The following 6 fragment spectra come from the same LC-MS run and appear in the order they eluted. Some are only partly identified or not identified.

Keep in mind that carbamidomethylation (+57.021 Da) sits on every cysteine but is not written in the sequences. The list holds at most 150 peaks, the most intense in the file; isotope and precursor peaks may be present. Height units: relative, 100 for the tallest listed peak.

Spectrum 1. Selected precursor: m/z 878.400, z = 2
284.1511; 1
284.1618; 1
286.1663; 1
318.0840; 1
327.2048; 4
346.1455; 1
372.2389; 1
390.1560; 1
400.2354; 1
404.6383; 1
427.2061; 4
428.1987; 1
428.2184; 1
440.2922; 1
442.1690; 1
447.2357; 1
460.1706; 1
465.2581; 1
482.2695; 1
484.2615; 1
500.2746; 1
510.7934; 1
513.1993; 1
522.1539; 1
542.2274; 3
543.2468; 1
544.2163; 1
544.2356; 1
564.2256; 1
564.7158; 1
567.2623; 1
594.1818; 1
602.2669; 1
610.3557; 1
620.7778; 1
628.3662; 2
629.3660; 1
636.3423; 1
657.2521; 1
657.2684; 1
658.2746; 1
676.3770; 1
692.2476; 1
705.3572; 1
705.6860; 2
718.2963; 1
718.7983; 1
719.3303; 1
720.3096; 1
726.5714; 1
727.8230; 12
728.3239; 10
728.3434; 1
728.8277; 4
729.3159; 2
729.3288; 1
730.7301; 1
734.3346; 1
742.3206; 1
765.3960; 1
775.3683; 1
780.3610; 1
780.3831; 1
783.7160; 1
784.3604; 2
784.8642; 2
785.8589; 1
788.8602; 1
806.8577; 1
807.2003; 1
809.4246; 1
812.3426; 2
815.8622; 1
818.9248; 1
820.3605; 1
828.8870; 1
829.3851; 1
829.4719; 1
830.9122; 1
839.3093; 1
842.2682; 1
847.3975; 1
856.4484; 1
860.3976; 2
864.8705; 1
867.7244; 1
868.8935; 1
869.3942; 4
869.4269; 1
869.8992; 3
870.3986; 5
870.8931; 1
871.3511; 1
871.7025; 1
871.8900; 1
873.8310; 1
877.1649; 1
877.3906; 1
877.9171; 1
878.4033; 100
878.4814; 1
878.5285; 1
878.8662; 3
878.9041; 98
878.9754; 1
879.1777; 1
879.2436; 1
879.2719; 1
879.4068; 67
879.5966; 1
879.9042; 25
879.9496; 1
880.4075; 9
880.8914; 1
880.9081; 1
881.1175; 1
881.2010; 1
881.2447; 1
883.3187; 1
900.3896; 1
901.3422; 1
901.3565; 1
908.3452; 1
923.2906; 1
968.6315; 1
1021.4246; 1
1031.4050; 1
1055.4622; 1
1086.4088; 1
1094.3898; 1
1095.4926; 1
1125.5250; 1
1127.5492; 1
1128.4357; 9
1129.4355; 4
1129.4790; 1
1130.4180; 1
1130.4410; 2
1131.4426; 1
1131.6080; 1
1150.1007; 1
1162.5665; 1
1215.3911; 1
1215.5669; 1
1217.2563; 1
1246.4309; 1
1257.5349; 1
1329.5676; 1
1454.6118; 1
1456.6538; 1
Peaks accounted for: y3 +HDR (427.2061), y4 +D (542.2274), y5 +D (657.2521), y8 +MNE (1031.4050), y9 +P (1128.4357), y9++ (564.7158), y12 +PSK[Methyl] (1454.6118), y12++ (727.8230), y13++ +L (784.3604), b6 (628.3662), b8 +PM (856.4484), y7-NH3 (883.3187), y7-NH3++ (442.1690), y13-H2O++ (775.3683), b3-H2O (284.1618), b6-H2O (610.3557), precursor-H2O++ (869.3942), precursor++ (878.4033), int(PSK[Methyl]) (327.2048), b6 iso1 (629.3660), y12++ iso1 (728.3239), y12++ iso2 (728.8277), y12++ iso3 (729.3288), y13++ iso1 (784.8642), precursor-H2O++ iso1 (869.8992), precursor-H2O++ iso2 (870.3986), precursor-H2O++ iso3 (870.8931), y9 iso1 (1129.4355), y9 iso2 (1130.4410), y9 iso3 (1131.4426)
Plausible peptides:
1. TSLPSK[Methyl]PMNEDDHDR, moderate, 80%
2. something else, very low, 20%

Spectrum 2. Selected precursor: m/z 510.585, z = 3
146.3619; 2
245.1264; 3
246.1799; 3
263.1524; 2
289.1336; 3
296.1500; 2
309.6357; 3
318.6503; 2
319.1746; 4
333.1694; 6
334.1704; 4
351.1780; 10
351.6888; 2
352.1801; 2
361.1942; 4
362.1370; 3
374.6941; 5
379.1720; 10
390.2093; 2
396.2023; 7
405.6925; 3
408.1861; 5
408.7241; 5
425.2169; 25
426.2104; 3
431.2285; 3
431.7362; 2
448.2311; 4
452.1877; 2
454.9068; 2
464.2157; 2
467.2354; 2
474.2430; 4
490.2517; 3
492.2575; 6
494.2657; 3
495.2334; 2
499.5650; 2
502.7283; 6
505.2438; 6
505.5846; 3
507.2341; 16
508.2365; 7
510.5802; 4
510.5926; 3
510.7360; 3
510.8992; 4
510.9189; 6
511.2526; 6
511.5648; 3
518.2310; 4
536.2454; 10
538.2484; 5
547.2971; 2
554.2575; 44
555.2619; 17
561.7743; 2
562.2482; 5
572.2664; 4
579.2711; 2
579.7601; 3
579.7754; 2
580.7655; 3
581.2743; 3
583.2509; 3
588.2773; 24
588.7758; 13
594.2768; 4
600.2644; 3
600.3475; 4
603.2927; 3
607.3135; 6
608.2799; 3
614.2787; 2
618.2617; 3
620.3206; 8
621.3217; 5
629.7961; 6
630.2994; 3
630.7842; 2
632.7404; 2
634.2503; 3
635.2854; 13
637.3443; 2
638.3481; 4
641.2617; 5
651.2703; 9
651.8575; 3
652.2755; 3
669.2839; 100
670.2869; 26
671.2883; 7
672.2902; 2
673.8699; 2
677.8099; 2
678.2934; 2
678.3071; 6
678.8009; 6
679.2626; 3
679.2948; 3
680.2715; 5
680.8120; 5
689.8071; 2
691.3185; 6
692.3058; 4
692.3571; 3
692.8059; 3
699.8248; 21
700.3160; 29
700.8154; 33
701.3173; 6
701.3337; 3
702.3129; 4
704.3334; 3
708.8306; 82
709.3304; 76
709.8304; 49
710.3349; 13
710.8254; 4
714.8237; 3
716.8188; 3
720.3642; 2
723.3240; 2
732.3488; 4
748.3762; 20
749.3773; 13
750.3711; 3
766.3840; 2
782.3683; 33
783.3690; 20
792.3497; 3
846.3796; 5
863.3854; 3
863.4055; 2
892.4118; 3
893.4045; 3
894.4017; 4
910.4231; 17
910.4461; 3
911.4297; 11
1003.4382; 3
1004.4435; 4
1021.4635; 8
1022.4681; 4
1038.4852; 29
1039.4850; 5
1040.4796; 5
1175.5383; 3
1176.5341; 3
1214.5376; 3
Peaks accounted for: y3 +YSR (425.2169), y4 +E (554.2575), y5 +D (669.2839), y6 +I (782.3683), y7 +Q (910.4231), y8 +Q (1038.4852), y9 +H (1175.5383), y9++ (588.2773), y10++ +T[Dehydrated] (629.7961), y12++ +GT (708.8306), b5 (492.2575), b6 +Q (620.3206), b7 +Q (748.3762), b7++ (374.6941), b8++ +I (431.2285), y2-NH3 (245.1264), y3-NH3 (408.1861), y4-H2O (536.2454), y5-H2O (651.2703), y7-H2O (892.4118), y8-NH3 (1021.4635), y9-H2O++ (579.2711), y9-NH3++ (579.7601), y12-H2O++ (699.8248), y12-NH3++ (700.3160), b5-H2O (474.2430), b6-NH3 (603.2927), precursor+++ (510.5802), int(GTT[Dehydrated]H) (379.1720), y4 iso1 (555.2619), y9-H2O++ iso1 (579.7754), y9++ iso1 (588.7758), b6 iso1 (621.3217), y10++ iso1 (630.2994), y5-H2O iso1 (652.2755), y5 iso1 (670.2869), y5 iso2 (671.2883), y5 iso3 (672.2902), y12-NH3++ iso1 (700.8154), y12-NH3++ iso2 (701.3173), y12++ iso1 (709.3304), y12++ iso2 (709.8304), y12++ iso3 (710.3349), b7 iso1 (749.3773), y6 iso1 (783.3690), y7 iso1 (911.4297), y8-NH3 iso1 (1022.4681), y8 iso1 (1039.4850), y8 iso2 (1040.4796), y9 iso1 (1176.5341)
Plausible peptides:
1. LGTT[Dehydrated]HQQIDEYSR, high, 85%
2. something else, very low, 15%
Modifications: dehydration on T4 | Intensity explained: 69% | Residues the ladder does not order: G2-T3, Y11-R13

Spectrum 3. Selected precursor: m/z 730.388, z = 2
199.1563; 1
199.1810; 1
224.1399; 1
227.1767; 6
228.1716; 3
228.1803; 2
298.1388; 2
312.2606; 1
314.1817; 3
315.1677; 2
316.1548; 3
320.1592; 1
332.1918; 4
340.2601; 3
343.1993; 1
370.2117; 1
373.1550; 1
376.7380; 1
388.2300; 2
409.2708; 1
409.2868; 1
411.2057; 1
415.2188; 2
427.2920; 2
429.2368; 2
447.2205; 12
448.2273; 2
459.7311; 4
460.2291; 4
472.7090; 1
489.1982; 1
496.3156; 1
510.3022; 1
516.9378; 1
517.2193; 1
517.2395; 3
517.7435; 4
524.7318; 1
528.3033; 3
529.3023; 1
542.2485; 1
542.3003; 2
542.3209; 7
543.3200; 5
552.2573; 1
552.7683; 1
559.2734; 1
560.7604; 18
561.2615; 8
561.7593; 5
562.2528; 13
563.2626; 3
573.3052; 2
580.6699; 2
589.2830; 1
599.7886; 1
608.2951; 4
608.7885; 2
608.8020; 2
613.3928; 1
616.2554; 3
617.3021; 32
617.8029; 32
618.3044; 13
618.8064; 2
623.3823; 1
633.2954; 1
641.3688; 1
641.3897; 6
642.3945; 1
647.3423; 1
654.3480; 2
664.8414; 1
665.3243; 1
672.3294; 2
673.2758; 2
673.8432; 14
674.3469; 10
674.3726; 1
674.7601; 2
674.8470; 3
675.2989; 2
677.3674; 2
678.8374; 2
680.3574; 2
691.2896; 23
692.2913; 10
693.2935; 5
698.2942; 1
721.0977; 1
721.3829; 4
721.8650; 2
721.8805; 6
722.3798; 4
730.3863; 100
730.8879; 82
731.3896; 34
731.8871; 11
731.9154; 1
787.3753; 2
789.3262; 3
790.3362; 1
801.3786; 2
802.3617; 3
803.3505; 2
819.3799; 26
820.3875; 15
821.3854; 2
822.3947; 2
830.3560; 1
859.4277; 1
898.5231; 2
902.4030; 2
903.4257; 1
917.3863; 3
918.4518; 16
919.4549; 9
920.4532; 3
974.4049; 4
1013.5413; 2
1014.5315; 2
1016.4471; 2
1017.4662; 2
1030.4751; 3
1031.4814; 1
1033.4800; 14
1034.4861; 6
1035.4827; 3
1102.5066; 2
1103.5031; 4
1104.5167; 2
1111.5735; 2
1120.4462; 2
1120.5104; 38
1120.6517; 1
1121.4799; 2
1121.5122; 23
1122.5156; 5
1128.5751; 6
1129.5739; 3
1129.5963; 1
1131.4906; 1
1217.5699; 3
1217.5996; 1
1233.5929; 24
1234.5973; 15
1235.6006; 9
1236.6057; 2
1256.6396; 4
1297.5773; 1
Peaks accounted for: y3 +QGK (332.1918), y4 +D (447.2205), y8 (918.4518), y8++ (459.7311), y9 +D (1033.4800), y9++ (517.2395), y10 +S (1120.5104), y10++ (560.7604), y11 +I (1233.5929), y11++ (617.3021), y12++ +I (673.8432), b2 +LI (227.1767), b3 +I (340.2601), b4 +S (427.2920), b5 +D (542.3209), b9 (1013.5413), b10 +D (1128.5751), b11 +Q (1256.6396), y3-H2O (314.1817), y3-NH3 (315.1677), y9-NH3 (1016.4471), y10-H2O (1102.5066), y11-H2O++ (608.2951), y11-NH3++ (608.7885), y12-H2O++ (664.8414), y12-NH3++ (665.3243), b4-H2O (409.2868), a2 (199.1810), a3 (312.2606), precursor-H2O++ (721.3829), precursor-NH3++ (721.8650), precursor++ (730.3863), int(AKE[Methyl]) (343.1993), int(IISD) (429.2368), b2 iso1 (228.1803), y4 iso1 (448.2273), y8++ iso1 (460.2291), y9++ iso1 (517.7435), b5 iso1 (543.3200), y10++ iso1 (561.2615), y10++ iso2 (561.7593), y11-H2O++ iso1 (608.8020), y11++ iso1 (617.8029), y11++ iso2 (618.3044), y11++ iso3 (618.8064), y12++ iso1 (674.3469), y12++ iso2 (674.8470), precursor-H2O++ iso1 (721.8805), precursor-H2O++ iso2 (722.3798), precursor++ iso1 (730.8879), precursor++ iso2 (731.3896), precursor++ iso3 (731.8871), y8 iso1 (919.4549), y8 iso2 (920.4532), y9 iso1 (1034.4861), y9 iso2 (1035.4827), y10 iso1 (1121.5122), y10 iso2 (1122.5156), b10 iso1 (1129.5739), y11 iso1 (1234.5973), y11 iso2 (1235.6006), y11 iso3 (1236.6057)
Plausible peptides:
1. LIISDAKE[Methyl]EDQGK, very low, 35%
2. LIISDAKEE[Methyl]DQGK, very low, 35%
3. LIISDAK[Methyl]EEDQGK, very low, 15%
Same sequence; the site is what is uncertain.

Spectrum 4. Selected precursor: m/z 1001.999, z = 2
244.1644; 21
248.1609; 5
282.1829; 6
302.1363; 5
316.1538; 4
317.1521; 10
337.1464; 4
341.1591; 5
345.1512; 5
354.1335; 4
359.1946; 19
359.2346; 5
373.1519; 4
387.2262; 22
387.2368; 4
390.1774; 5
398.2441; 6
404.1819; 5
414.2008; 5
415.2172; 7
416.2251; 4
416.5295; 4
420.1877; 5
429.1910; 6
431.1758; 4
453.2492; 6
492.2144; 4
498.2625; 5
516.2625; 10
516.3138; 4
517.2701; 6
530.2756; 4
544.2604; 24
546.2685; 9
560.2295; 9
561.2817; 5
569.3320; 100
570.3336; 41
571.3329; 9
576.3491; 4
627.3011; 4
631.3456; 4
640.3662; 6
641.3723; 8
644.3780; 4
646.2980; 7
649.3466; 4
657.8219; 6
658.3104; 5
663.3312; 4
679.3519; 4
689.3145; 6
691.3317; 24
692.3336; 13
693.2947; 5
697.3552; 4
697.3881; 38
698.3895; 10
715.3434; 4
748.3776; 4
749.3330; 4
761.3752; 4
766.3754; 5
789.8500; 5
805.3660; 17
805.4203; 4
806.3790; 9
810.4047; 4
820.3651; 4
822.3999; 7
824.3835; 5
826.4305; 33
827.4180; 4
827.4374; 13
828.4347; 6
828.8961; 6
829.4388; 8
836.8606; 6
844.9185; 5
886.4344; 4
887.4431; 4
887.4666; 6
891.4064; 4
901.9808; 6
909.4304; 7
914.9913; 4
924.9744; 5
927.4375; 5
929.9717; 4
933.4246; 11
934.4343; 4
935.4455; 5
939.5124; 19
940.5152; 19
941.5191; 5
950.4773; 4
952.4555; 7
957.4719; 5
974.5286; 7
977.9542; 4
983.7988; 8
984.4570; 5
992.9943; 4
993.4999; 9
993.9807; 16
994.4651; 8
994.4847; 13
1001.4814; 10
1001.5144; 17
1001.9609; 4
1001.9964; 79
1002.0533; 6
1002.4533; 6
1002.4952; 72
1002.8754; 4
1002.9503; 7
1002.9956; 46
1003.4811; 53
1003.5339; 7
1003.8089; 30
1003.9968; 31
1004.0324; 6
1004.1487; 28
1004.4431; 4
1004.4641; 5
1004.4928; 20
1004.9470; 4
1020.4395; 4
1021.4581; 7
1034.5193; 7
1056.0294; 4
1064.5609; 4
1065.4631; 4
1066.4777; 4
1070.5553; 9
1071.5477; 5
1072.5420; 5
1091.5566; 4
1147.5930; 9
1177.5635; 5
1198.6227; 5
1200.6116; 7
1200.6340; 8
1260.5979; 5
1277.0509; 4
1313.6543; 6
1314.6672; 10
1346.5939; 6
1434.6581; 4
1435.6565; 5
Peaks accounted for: no ion series assigned
Plausible peptides: not identified

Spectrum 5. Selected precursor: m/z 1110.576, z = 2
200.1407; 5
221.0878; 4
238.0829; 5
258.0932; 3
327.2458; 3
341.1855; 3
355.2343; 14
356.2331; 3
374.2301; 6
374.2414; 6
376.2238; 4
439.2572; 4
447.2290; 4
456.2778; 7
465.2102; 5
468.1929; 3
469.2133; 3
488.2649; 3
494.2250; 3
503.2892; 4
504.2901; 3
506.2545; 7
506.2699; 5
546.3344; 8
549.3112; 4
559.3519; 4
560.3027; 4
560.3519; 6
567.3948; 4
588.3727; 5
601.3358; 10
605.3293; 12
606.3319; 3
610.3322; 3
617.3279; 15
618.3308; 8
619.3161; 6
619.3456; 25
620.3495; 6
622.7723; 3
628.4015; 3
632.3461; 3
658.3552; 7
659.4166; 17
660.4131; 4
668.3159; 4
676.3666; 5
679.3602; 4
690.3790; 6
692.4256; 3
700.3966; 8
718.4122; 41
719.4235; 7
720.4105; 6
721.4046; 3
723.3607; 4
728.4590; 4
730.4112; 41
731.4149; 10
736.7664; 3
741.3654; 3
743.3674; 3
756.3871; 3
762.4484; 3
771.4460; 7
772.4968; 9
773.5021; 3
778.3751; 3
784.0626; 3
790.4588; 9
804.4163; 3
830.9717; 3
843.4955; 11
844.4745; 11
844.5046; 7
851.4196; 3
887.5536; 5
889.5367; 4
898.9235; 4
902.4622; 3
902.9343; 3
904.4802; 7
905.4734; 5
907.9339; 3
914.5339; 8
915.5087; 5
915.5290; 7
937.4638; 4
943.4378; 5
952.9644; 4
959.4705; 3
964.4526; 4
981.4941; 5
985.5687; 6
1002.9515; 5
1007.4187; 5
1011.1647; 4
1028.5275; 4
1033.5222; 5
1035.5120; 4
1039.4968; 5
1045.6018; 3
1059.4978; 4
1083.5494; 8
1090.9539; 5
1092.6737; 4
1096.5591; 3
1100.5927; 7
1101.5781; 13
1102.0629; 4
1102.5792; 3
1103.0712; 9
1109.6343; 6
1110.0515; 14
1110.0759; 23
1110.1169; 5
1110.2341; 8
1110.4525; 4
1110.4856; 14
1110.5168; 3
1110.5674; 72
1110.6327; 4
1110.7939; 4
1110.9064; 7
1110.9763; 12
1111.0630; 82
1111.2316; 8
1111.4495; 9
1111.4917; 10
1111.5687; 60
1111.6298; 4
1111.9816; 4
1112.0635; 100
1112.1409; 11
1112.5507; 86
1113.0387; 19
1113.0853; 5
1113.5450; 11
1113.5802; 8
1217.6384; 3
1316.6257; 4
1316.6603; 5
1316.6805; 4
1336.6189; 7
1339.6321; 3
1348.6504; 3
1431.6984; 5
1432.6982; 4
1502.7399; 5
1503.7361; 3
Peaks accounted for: no ion series assigned
Plausible peptides: no confident match

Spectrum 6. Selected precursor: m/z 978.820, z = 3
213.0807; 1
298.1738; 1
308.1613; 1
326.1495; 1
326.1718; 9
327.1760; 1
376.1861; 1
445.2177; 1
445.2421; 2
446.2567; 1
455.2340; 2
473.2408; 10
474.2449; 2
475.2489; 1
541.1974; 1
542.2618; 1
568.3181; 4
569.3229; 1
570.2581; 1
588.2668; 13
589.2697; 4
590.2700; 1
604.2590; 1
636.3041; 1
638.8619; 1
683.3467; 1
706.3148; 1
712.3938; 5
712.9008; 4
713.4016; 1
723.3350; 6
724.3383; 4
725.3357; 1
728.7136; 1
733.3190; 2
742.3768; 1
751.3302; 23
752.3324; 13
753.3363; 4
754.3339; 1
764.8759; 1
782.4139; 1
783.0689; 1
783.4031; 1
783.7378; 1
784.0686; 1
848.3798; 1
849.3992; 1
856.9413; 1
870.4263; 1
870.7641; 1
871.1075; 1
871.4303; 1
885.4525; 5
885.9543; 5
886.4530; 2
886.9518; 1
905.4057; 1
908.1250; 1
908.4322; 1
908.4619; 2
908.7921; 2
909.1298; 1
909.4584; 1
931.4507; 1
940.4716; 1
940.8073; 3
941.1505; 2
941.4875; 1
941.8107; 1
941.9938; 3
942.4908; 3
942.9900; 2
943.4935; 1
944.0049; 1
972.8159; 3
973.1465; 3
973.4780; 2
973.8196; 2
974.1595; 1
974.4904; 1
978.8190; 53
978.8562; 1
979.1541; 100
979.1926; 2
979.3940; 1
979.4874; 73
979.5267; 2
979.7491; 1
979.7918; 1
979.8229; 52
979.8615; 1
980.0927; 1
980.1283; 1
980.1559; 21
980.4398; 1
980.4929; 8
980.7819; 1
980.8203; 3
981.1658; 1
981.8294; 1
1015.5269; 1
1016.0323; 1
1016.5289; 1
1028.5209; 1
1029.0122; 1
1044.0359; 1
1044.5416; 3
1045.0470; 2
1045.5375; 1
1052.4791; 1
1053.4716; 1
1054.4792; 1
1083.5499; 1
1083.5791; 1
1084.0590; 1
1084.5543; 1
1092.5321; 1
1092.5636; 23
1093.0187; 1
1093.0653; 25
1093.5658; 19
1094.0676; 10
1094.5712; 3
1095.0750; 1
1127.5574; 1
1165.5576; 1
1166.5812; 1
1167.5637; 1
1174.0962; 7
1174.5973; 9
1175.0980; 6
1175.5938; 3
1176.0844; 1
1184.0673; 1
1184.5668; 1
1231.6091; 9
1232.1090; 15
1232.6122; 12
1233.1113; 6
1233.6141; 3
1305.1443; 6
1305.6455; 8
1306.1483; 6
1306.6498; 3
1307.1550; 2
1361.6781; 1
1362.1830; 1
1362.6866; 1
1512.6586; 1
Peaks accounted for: y17++ (885.4525), y18++ +I (941.9938), y19++ +F (1015.5269), y20++ +G (1044.0359), y21++ +P (1092.5636), y22++ +Y (1174.0962), y23++ +D (1231.6091), y24++ +F (1305.1443), y24+++ (870.4263), y25++ +L (1361.6781), y25+++ (908.1250), y26+++ +P (940.4716), b3 +DPL (326.1718), b4 +F (473.2408), b5 +D (588.2668), b6 +Y (751.3302), b7 +P (848.3798), b8 +G (905.4057), b9 +F (1052.4791), b10 +I (1165.5576), y21-H2O++ (1083.5499), b3-H2O (308.1613), b4-H2O (455.2340), b5-H2O (570.2581), b6-H2O (733.3190), a3 (298.1738), a6 (723.3350), precursor-H2O+++ (972.8159), precursor+++ (978.8190), int(LFD) (376.1861), int(PLFDY) (636.3041), b3 iso1 (327.1760), b4 iso1 (474.2449), b4 iso2 (475.2489), b5 iso1 (589.2697), b5 iso2 (590.2700), a6 iso1 (724.3383), a6 iso2 (725.3357), b6 iso1 (752.3324), b6 iso2 (753.3363), b6 iso3 (754.3339), y24+++ iso1 (870.7641), y17++ iso1 (885.9543), y17++ iso2 (886.4530), y17++ iso3 (886.9518), y25+++ iso1 (908.4619), y25+++ iso2 (908.7921), y25+++ iso3 (909.1298), y26+++ iso1 (940.8073), y18++ iso1 (942.4908), y18++ iso2 (942.9900), y18++ iso3 (943.4935), precursor-H2O+++ iso1 (973.1465), precursor-H2O+++ iso2 (973.4780), precursor-H2O+++ iso3 (973.8196), precursor+++ iso1 (979.1541), precursor+++ iso2 (979.4874), y19++ iso1 (1016.0323), y19++ iso2 (1016.5289), y20++ iso1 (1044.5416), y20++ iso2 (1045.0470), y21-H2O++ iso1 (1084.0590), y21-H2O++ iso2 (1084.5543), y21++ iso1 (1093.0653), y21++ iso2 (1093.5658), y21++ iso3 (1094.0676), y22++ iso1 (1174.5973), y22++ iso2 (1175.0980), y22++ iso3 (1175.5938), y23++ iso1 (1232.1090), y23++ iso2 (1232.6122), y23++ iso3 (1233.1113), y24++ iso1 (1305.6455), y24++ iso2 (1306.1483), y24++ iso3 (1306.6498), y25++ iso1 (1362.1830), y25++ iso2 (1362.6866)
Plausible peptides:
1. DPLFDYPGFIASADFRPTIIDIGGGQK plus an aluminium ion in place of three protons (+23.958 Da), site not determined, low, 40%
2. something else, low, 60%

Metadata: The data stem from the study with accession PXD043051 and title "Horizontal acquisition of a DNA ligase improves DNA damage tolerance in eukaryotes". The specimen is from Adineta vaga. Sample conditions: material: whole animal soluble protein extract. The enzyme used for digestion was trypsin. Data were collected on timsTOF Pro.